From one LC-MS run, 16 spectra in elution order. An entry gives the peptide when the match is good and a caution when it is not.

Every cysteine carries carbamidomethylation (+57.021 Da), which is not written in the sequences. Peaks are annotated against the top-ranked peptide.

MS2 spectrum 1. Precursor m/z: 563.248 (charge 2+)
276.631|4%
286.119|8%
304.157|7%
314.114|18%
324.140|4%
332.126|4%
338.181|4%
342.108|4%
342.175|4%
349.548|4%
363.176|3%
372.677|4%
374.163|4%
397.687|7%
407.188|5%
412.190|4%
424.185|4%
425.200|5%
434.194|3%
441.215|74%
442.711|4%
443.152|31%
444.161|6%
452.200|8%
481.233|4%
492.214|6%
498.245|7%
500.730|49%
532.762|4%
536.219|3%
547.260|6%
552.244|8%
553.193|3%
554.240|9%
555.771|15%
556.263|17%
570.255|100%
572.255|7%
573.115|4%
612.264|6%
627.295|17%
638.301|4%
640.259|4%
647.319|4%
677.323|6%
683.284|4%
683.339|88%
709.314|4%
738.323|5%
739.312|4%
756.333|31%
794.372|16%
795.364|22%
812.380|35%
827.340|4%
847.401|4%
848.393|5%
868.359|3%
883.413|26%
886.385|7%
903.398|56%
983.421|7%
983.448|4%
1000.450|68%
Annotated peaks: y2+ +ER = 304.16, y3+ +H = 441.22, y4+ +E = 570.26, y5+ +L = 683.34, y5++ = 342.18, y6+ +E = 812.38, y7+ +A = 883.41, b3+ +(-18.01)-EMA = 314.11, b4+ +E = 443.15, y3-NH3+ = 424.19, y4-H2O+ = 552.24, y4-H2O++ = 276.63, y6-H2O+ = 794.37, y6-NH3+ = 795.36, y6-H2O++ = 397.69, a3+ = 286.12, p-H2O++ = 554.24, internal MAE = 332.13
Candidate: (-18.01)-EMAELEHER
Conf.: leaning, 75%

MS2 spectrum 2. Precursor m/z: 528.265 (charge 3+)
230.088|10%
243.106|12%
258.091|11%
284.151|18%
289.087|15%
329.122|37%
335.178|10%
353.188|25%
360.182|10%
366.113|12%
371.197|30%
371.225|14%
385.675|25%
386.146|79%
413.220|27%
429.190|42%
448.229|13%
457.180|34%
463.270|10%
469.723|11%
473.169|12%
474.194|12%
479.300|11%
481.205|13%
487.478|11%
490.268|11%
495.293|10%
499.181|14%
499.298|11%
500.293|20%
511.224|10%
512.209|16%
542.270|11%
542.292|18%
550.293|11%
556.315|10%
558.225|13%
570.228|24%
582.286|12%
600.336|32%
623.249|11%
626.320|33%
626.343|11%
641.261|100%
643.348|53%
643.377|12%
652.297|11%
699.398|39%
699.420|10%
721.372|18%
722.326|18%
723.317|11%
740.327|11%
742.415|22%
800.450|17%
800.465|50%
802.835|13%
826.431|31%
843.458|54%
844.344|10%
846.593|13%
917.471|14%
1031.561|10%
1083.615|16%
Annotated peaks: y3+ +SHK = 371.20, y4+ +K(+43.01) = 542.29, y5+ +T = 643.35, y6+ +V = 742.42, y7+ +T = 843.46, b3+ +APC = 329.12, b4+ +G = 386.15, b5+ +A = 457.18, b7+ +PS = 641.26, b8+ +V = 740.33, y3-H2O+ = 353.19, y5-NH3+ = 626.32, y7-NH3+ = 826.43, y7-H2O++ = 413.22, b7-H2O+ = 623.25, b8-H2O+ = 722.33, internal TK(+43.01)S = 360.18, internal PCGAPS = 570.23
Candidate: APCGAPSVTVTK(+43.01)SHK
Conf.: leaning, 80%

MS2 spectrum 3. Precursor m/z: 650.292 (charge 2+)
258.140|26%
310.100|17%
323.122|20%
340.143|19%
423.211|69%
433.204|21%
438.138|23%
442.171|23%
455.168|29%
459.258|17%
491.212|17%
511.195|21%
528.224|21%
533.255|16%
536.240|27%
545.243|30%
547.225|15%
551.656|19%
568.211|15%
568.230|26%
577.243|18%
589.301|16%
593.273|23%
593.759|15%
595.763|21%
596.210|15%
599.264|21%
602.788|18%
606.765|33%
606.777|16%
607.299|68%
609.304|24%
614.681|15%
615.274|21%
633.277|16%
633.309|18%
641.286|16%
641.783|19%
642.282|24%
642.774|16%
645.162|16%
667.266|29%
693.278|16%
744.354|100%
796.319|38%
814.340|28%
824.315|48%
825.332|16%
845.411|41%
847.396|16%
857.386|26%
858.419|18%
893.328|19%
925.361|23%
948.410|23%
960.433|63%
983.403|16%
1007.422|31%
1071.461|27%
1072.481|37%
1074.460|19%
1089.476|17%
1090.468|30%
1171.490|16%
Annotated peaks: y5+ = 607.30, y6+ +H = 744.35, y7+ +T = 845.41, y7++ = 423.21, y8+ +D = 960.43, y9+ +E = 1089.48, y9++ = 545.24, b3+ +N(-17.03)LE = 340.14, b4+ +D = 455.17, b6+ +TH = 693.28, b7+ +M = 824.32, b10++ +SLE = 577.24, y2-H2O+ = 258.14, y5-H2O+ = 589.30, y9-H2O+ = 1071.46, y9-H2O++ = 536.24, y10-NH3++ = 593.27, b3-NH3+ = 323.12, b8-H2O+ = 893.33, b10-H2O++ = 568.23, a7+ = 796.32, p-H2O++ = 641.29, p-NH3++ = 641.78, p-NH3++ isotope = 642.28
Candidate: N(-17.03)LEDTHMSLEK
Conf.: leaning, 65%

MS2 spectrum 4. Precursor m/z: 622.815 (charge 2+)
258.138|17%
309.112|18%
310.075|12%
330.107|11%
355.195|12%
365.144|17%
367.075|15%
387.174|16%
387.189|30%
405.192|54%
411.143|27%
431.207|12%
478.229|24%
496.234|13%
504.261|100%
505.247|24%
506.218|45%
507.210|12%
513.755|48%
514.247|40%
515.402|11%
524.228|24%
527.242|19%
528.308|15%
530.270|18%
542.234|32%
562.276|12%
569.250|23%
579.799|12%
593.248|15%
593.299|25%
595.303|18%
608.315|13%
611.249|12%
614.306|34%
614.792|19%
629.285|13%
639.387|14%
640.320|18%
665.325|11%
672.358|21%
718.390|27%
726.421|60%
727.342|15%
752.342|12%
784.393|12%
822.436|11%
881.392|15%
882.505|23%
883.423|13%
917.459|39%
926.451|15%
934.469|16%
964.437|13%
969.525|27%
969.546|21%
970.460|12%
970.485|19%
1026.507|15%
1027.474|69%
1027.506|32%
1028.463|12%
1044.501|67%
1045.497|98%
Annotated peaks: y3+ +EEK = 405.19, y4+ +V = 504.26, y6+ +TI = 718.39, y8+ +TD = 934.47, b5+ = 527.24, y2-H2O+ = 258.14, y3-H2O+ = 387.19, y9-H2O+ = 1044.50, y9-NH3+ = 1045.50, y10-NH3++ = 579.80, b6-NH3+ = 611.25, b8-H2O+ = 822.44, p-NH3++ = 614.31, internal TDTI = 431.21
Candidate: S(-18.01)LQTDTIVEEK
Conf.: doubtful, 20%
Could also be: SLQT(-18.01)DTIVEEK (doubtful, 10%); SLQTD(-18.01)TIVEEK (doubtful, 5%)
Too few site-determining ions to place the modification firmly.

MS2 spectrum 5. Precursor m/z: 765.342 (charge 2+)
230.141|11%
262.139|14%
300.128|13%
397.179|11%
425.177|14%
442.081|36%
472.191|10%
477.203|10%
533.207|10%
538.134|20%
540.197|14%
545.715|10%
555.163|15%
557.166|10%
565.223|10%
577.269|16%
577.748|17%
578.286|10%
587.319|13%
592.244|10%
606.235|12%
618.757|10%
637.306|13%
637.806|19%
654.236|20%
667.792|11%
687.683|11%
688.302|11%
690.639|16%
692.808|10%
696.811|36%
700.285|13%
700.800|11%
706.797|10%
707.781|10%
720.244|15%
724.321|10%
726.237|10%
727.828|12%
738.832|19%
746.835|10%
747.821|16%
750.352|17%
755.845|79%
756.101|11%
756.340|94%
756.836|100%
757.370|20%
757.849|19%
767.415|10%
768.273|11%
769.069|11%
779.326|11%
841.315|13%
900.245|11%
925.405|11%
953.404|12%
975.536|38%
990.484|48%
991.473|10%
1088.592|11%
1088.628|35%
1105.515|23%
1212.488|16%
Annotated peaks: y5+ = 577.27, y8+ +NWI = 990.48, y9+ +N(+0.98) = 1105.52, y12++ +SAE = 696.81, b4+ = 425.18, b5+ +N(+0.98) = 540.20, b6+ +N = 654.24, b8+ +WI = 953.40, b8++ = 477.20, b10++ +EE = 606.24, y12-NH3++ = 688.30, b9-NH3++ = 533.21, a4+ = 397.18, a8+ = 925.41, p-H2O++ = 756.34, p-NH3++ = 756.84
Candidate: HSAEN(+0.98)NWIEEATK
Conf.: doubtful, 30%

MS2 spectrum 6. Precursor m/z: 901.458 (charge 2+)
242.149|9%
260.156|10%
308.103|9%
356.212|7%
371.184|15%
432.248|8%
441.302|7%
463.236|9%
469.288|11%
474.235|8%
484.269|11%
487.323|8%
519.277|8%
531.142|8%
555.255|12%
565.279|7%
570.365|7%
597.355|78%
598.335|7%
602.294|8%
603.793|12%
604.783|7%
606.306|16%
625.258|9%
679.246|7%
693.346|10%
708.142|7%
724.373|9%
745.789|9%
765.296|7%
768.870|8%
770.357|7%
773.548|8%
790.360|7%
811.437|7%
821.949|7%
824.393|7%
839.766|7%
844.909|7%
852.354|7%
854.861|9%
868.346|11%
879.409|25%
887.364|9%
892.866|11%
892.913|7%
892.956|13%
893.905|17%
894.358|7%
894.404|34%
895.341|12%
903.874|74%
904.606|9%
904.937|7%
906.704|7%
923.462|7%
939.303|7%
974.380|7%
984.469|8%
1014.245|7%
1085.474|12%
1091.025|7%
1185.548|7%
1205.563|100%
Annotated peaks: y4+ = 432.25, y5+ +S = 519.28, y7+ +SS = 693.35, y9+ +GE = 879.41, y12+ +PQT = 1205.56, y16++ = 844.91, b3+ +LLE = 356.21, b5+ +LQ = 597.36, internal LELQ = 484.27
Candidate: LLELQPQTGESSSGISR
Conf.: leaning, 80%

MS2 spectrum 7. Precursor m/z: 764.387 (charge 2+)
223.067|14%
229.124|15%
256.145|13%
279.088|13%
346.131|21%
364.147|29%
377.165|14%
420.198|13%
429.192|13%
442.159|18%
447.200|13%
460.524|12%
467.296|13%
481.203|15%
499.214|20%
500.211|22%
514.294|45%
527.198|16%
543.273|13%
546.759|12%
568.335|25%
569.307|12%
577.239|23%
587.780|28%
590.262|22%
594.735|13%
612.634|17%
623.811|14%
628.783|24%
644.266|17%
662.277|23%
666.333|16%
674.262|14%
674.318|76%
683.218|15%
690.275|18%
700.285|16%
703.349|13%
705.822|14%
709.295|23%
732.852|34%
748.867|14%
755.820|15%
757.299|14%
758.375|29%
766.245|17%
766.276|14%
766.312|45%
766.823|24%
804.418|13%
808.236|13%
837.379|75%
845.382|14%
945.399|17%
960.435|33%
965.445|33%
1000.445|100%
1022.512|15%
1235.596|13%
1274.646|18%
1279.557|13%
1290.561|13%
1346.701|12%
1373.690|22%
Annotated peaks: y4+ = 467.30, y5+ +T = 568.34, b6+ = 758.38, b8+ +SD = 960.44, b10++ +TI = 587.78
Candidate: FRDPLESDTIVVH
Conf.: tentative, 40%

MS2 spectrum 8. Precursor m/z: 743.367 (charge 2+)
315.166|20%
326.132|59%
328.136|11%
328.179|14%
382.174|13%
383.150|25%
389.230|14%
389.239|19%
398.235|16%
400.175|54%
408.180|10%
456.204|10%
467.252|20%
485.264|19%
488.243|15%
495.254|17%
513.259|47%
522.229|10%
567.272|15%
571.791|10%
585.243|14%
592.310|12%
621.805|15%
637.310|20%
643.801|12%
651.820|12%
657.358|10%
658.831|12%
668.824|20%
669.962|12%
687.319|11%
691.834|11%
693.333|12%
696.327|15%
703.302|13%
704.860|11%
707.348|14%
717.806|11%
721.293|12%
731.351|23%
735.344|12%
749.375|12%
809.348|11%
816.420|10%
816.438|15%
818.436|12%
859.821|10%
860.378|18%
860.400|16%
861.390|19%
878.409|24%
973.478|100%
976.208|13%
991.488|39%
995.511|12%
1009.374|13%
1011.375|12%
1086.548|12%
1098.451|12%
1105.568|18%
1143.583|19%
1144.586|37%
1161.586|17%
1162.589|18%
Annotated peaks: y3+ +IEK = 389.24, y7+ = 731.35, y8+ +E = 860.40, y9+ +I = 973.48, y10+ +I = 1086.55, y11+ +G = 1143.58, b4+ = 400.18, b5+ +I = 513.26, b3-NH3+ = 326.13, b4-H2O+ = 382.17, b4-NH3+ = 383.15, b5-H2O+ = 495.25, a3+ = 315.17, internal NLGI = 398.24
Candidate: DNLGIIET(-18.01)SGDIEK
Conf.: doubtful, 10%
Could also be: DNLGIIETS(-18.01)GDIEK (doubtful, 10%); DNLGIIETSGD(-18.01)IEK (doubtful, 5%); D(-18.01)NLGIIETSGDIEK (doubtful, 5%)
Too few site-determining ions to place the modification firmly.

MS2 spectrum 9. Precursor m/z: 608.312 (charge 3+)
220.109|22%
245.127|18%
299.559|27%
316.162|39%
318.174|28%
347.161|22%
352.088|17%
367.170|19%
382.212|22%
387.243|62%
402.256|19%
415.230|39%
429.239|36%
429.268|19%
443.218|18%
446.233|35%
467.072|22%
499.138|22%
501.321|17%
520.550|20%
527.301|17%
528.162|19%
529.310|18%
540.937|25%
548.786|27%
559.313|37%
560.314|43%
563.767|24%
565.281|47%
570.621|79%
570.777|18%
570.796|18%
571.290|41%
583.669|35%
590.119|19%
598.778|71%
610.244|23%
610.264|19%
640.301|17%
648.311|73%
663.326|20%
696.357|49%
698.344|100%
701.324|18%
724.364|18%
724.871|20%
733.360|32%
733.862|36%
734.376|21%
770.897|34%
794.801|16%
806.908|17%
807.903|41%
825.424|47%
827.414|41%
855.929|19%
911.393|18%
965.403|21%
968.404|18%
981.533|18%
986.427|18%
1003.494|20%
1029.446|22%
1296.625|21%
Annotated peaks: y3+ +N(+0.98)GR = 347.16, y4+ +V = 446.23, y5+ +L = 559.31, y6+ +H = 696.36, y7+ +E = 825.42, y11++ = 598.78, y12++ +V = 648.31, y14++ +AV = 733.36, y15++ +F = 806.91, y16+++ +P = 570.62, b4+ = 429.24, y14-H2O++ = 724.36, y14-NH3++ = 724.87, y14++ isotope = 733.86
Candidate: IPFAVVGADQEHLVN(+0.98)GR
Conf.: fairly confident, 95%
Calculated mass: 1821.9373 Da
Residues the ladder does not order: G7-Q10, N15-R17

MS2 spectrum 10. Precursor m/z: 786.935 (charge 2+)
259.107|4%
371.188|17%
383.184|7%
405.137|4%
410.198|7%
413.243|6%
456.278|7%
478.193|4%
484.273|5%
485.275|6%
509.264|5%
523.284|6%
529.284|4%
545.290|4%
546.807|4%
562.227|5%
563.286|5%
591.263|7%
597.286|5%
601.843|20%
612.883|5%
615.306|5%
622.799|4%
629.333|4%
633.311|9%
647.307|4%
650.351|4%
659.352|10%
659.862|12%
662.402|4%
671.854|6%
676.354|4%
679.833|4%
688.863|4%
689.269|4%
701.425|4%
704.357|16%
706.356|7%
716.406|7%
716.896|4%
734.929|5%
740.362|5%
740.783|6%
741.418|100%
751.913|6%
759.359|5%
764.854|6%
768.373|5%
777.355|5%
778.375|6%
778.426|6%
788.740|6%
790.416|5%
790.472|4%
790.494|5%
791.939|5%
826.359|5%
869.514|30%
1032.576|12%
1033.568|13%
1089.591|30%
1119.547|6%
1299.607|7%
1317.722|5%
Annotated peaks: y7+ = 741.42, y8+ +K = 869.51, y9+ +Y = 1032.58, y10+ +G = 1089.59, y11++ +L = 601.84, y12++ +D = 659.35, b4+ = 371.19, b5+ +L = 484.27, b7+ +GY = 704.36, y12-H2O++ = 650.35, b6-H2O+ = 523.28, a5+ = 456.28, p-NH3++ = 778.43
Candidate: AALDLGYKPGVEAIR
Conf.: fairly confident, 90%
Calculated mass: 1571.8671 Da
Residues the ladder does not order: A1-L3, P9-R15

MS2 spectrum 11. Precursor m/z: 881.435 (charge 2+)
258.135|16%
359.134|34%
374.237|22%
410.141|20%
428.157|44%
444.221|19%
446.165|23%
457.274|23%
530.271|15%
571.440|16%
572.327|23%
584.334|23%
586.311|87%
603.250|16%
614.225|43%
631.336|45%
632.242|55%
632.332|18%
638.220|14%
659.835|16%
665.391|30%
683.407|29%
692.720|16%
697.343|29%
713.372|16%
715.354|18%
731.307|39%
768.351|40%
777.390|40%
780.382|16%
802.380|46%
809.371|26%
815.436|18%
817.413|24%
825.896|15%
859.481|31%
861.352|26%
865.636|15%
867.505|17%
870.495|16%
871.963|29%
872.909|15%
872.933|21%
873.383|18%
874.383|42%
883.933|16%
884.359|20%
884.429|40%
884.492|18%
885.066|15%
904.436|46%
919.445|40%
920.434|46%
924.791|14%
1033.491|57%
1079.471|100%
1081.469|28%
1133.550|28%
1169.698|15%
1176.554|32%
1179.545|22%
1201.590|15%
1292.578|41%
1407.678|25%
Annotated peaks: y3+ +QVK = 374.24, y5+ +PD = 586.31, y6+ +E = 715.35, y8+ +GF = 919.45, y9+ +C = 1079.47, y11+ +NV = 1292.58, y14++ +GSV = 768.35, b6+ = 584.33, b7+ +V = 683.41, b11+ = 1176.55, y6-H2O+ = 697.34, b7-H2O+ = 665.39, p-NH3++ = 872.93
Candidate: ILGSVNVCGFEPDQVK
Conf.: confident, 99%
Calculated mass: 1760.8767 Da
Residues the ladder does not order: G3-V5, G9-F10, P12-D13, Q14-K16

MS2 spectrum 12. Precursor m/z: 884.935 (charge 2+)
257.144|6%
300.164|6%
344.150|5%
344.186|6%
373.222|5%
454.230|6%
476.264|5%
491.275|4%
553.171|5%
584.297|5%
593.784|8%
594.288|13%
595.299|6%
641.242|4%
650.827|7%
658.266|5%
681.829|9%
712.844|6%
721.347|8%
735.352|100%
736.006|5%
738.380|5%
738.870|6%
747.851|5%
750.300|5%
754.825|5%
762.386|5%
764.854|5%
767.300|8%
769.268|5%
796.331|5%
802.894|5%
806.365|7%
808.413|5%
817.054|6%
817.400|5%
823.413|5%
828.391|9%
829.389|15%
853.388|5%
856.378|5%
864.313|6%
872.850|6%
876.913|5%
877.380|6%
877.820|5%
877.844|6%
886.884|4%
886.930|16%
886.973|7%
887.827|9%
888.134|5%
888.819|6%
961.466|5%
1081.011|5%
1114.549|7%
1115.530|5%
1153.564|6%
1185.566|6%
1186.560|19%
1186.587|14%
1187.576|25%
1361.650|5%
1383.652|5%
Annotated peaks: y8+ = 961.47, y10+ +PQ = 1186.59, y10++ = 593.78, y12++ +PW = 735.35, y13++ +W = 828.39, b2+ +LW = 300.16, b6+ = 808.41
Candidate: LWPWPQNIQTSDQR
Conf.: tentative, 45%

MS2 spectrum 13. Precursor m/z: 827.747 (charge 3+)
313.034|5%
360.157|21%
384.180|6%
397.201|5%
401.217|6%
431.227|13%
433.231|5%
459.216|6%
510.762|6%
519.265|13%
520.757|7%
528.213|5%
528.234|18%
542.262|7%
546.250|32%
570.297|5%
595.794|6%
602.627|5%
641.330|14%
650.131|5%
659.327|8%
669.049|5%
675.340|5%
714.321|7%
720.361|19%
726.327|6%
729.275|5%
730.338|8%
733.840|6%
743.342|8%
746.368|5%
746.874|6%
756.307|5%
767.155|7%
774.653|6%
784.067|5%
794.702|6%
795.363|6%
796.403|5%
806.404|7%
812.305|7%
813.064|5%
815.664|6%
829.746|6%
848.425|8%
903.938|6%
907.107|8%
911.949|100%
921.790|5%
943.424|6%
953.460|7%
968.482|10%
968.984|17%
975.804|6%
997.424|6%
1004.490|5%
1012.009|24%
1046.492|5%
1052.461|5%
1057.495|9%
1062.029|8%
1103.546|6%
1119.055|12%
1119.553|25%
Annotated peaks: y6+ = 720.36, y15++ = 806.40, y17++ +PN = 911.95, y18++ +L = 968.48, y19++ +S = 1012.01, y21++ +DV = 1119.06, y21+++ = 746.37, y22+++ +I = 784.07, b3+ +MID = 360.16, b5+ +VS = 546.25, y7-H2O++ = 401.22, y14-H2O++ = 746.87, b6-H2O+ = 641.33, b9-H2O+ = 953.46, y18++ isotope = 968.98, y21++ isotope = 1119.55
Candidate: MIDVSLPNTAPTTSPHVPEFTAR
Conf.: fairly confident, 90%
Calculated mass: 2480.2370 Da
Residues the ladder does not order: P7-N8, T9-V17, P18-R23

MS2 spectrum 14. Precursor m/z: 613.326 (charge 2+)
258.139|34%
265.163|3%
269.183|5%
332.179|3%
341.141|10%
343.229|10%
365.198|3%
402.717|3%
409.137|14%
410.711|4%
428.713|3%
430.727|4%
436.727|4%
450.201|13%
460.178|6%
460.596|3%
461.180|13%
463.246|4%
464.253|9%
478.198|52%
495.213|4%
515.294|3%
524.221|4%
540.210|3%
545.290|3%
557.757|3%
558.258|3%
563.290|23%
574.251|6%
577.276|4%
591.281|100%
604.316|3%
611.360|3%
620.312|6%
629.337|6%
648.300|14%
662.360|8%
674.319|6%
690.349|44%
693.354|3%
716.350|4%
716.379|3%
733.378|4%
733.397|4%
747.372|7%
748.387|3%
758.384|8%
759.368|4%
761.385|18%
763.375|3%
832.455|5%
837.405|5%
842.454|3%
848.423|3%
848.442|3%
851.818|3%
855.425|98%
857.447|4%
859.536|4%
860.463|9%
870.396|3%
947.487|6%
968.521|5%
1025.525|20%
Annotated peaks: y4+ = 515.29, y5+ +N = 629.34, y6+ +E = 758.38, y7+ +P = 855.43, y8+ +L = 968.52, y9+ +G = 1025.53, b3+ +SLG = 258.14, b8+ = 848.42, y7-H2O+ = 837.41, b7-H2O+ = 693.35, p-H2O++ = 604.32, internal PEN = 341.14, internal PENH = 478.20, internal PENHI = 591.28, internal PENHIV = 690.35
Candidate: SLGLPENHIVF
Conf.: confident, 99%
Calculated mass: 1224.6503 Da
Residues the ladder does not order: S1-L2, I9-F11

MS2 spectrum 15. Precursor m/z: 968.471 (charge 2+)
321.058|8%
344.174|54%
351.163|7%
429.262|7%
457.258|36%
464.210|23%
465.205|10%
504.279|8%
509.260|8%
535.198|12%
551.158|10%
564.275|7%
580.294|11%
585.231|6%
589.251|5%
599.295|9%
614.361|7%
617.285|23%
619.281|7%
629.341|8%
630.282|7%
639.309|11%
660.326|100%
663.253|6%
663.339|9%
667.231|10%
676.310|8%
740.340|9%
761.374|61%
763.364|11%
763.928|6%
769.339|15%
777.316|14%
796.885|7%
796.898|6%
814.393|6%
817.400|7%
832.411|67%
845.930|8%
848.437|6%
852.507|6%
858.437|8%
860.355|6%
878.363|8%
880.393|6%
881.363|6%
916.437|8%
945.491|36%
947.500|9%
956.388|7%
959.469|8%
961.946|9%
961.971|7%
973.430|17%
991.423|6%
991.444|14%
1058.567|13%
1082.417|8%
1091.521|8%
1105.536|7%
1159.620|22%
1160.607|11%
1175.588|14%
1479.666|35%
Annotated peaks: y4+ = 464.21, y6+ +PV = 660.33, y7+ +T = 761.37, y8+ +A = 832.41, y9+ +I = 945.49, y10+ +L = 1058.57, y11+ +T = 1159.62, y13+ +CC = 1479.67, y13++ = 740.34, y14++ +I = 796.89, b3+ +TEI = 344.17, b4+ +I = 457.26, b5+ +C = 617.29, b6+ +C = 777.32, b7+ +T = 878.36, b8+ +L = 991.44, y8-H2O+ = 814.39, b7-H2O+ = 860.36, b8-H2O+ = 973.43, a4+ = 429.26, p-H2O++ = 959.47
Candidate: TEIICCTLIATPVGYD(-18.01)K
Conf.: fairly confident, 85%
Calculated mass: 1934.9482 Da
Residues the ladder does not order: T1-I3, P12-V13, G14-K17

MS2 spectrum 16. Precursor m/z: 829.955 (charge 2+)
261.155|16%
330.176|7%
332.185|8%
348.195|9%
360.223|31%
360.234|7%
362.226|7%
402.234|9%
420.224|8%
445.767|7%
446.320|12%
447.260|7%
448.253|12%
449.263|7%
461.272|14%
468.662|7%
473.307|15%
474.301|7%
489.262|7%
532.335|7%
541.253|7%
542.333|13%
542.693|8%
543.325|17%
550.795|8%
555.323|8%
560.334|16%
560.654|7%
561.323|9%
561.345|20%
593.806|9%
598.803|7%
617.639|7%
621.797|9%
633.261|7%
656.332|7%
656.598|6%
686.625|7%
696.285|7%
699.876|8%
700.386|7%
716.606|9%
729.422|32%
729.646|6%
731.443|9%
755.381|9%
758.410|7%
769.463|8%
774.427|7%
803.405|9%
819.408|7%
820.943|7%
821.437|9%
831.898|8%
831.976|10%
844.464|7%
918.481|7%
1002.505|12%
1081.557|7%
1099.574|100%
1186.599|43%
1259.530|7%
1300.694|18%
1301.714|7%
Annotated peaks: y7+ = 729.42, y8+ +D = 844.46, y10+ +SA = 1002.51, y11+ +P = 1099.57, y12+ +S = 1186.60, y12++ = 593.81, y14++ +VL = 699.88, b2+ +IF = 261.16, b3+ +V = 360.22, b4+ +L = 473.31, b5+ +S = 560.33, y11-H2O+ = 1081.56, b5-H2O+ = 542.33, p-H2O++ = 820.94, p-NH3++ = 821.44
Candidate: IFVLSPSADPMAGLLK
Conf.: fairly confident, 90%
Calculated mass: 1657.9113 Da
Residues the ladder does not order: I1-F2, S7-A8, P10-K16

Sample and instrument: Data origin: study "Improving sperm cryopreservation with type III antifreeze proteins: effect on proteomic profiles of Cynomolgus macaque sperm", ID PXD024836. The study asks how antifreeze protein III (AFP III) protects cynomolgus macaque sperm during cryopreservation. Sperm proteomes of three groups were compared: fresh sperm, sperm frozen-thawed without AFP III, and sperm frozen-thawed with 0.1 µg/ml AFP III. Experimental condition: organism: Macaca fascicularis; material: sperm. The proteins underwent trypsin digestion. Analysis was carried out on timsTOF Pro.